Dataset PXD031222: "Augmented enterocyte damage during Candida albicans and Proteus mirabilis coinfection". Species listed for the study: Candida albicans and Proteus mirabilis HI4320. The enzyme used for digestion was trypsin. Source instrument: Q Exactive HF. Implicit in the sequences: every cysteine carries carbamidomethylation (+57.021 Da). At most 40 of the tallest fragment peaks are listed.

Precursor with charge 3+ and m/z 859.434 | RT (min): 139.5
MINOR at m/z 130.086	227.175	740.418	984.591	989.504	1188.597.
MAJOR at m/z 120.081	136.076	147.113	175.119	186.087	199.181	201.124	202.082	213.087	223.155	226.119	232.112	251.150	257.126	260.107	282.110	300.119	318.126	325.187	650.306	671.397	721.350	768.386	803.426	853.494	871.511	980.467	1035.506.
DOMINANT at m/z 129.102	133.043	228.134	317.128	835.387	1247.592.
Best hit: HILHGISLLGQCPDSINAAMICR
Est. probability: 0.90
Modified residues: only the fixed ones | Molecular formula: C109H182N34O32S3 | Bond coverage: 10 of 22 | Protein's organism: Proteus mirabilis | Neutral mass: 2575.280 Da
Marked peaks:
imm(C(cam)) 133.043
y1 175.119
a2 223.155
b2 251.150
int NAA 257.126
int PDS-18 282.110
int PDS 300.119
y2-17 318.126
y5 650.306
b6 671.397
y6 721.350
b7-18 740.418
y7 835.387
b8-18 853.494
b8 871.511
b9 984.591
y9 1035.506
y11 1247.592